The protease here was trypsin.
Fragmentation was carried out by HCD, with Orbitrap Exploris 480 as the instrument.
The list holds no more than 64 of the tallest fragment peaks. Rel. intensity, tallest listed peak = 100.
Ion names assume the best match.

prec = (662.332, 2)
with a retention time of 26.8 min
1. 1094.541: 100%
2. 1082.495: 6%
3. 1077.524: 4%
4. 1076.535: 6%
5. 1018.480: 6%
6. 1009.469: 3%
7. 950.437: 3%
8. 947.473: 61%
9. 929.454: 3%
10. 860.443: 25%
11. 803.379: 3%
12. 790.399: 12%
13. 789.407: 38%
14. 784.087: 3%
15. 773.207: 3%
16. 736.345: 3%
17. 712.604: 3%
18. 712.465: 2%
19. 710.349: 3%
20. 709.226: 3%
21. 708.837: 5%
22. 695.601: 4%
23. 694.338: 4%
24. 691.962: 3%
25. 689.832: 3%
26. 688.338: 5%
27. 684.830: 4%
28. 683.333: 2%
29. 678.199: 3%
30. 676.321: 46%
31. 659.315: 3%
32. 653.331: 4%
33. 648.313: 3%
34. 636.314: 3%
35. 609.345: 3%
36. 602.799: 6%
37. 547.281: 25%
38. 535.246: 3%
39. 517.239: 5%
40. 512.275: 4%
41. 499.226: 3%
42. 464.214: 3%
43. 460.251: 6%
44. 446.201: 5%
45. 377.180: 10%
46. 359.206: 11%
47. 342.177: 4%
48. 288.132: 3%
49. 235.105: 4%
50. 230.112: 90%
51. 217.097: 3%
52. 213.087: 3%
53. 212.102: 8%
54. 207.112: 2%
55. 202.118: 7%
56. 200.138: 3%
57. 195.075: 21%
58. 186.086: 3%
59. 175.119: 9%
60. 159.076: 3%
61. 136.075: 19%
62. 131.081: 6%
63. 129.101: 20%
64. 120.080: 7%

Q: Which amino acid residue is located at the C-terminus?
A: That is arginine (R).

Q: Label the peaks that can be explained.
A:
y1 +R 175.12
y3 +PS 359.21
y4 +T 460.25
y5 +S 547.28
y6 +E 676.32
y7 +I 789.41
y8 +A 860.44
y9 +S 947.47
y10 +F 1094.54
b2 +TQ 230.11
b3 +F 377.18
b4 +S 464.21
b5 +A 535.25
y3-NH3 342.18
y10-H2O 1076.54
y10-NH3 1077.52
y11-H2O++ 602.80
b2-H2O 212.10
b2-NH3 213.09
b4-H2O 446.20
b5-H2O 517.24
a2 202.12
int(SA-CO) 131.08
int(SA) 159.08
int(FS-CO) 207.11
int(FS-H2O) 217.10
int(FS) 235.11
F immonium 120.08

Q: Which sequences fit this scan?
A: TQFSAIESTPSR [0.99]

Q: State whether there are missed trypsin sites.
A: No.

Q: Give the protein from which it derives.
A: Nitric oxide synthase-interacting protein homolog (R05G6.4, Q21755), residues 113 to 124.

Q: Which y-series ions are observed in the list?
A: y1, y3, y4, y5, y6, y7, y8, y9 and y10.

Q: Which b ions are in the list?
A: b2, b3, b4 and b5.